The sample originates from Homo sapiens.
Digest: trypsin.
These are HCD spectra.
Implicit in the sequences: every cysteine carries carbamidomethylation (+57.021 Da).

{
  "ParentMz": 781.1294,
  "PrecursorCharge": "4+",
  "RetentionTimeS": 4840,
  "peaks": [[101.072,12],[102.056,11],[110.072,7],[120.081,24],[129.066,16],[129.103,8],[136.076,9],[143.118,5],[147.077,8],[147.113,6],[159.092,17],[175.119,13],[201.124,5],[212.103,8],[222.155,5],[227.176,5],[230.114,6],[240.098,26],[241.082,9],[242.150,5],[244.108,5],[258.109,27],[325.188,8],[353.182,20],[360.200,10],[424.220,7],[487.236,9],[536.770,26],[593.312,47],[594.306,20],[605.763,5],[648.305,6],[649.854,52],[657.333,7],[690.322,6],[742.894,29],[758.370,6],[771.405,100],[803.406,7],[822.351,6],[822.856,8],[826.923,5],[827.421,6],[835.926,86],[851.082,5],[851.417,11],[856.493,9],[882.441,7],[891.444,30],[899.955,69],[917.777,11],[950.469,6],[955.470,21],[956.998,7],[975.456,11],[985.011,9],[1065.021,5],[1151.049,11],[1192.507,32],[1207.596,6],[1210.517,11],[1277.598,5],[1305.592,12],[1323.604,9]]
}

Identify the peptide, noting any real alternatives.
EQLAEHLGDCGLQEGWLLVCRPAEGGAR
Chance of being right: 99%

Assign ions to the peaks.
101.072	Imm-Q
102.056	a1
110.072	Imm-H
129.066	internal-GA
159.092	Imm-W
175.119	y1
227.176	internal-LL
230.114	a2
240.098	b2-H2O
241.082	b2-NH3
242.150	internal-QL
244.108	internal-GW
258.109	b2
353.182	b3-H2O
360.200	y4
424.220	b4-H2O
487.236	y9++
536.770	y10++
593.312	y11++
605.763	b11++
649.854	y12++
657.333	y7
690.322	b6-H2O
742.894	y13++
771.405	y14++
803.406	b7-H2O
826.923	y15-H2O++
827.421	y15-NH3++
835.926	y15++
851.082	y23+++
851.417	y23+++ isotope
891.444	y16-NH3++
899.955	y16++
917.777	y25+++
955.470	y26+++
975.456	b9-H2O
985.011	y18++
1065.021	y19++
1151.049	y21++
1192.507	b11-H2O
1207.596	y22++
1210.517	b11
1305.592	b12-H2O
1323.604	b12

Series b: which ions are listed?
b2, b11 and b12.

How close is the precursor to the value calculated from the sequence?
Calculated m/z 781.1290 implies an error of +0.5 ppm.

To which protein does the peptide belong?
E3 ubiquitin-protein ligase HECTD3 (HECTD3, Q5T447), residues 124 to 151.

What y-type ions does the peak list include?
y1, y4, y7, y9, y10, y11, y12, y13, y14, y15, y16, y18, y19, y21, y22, y23, y25 and y26.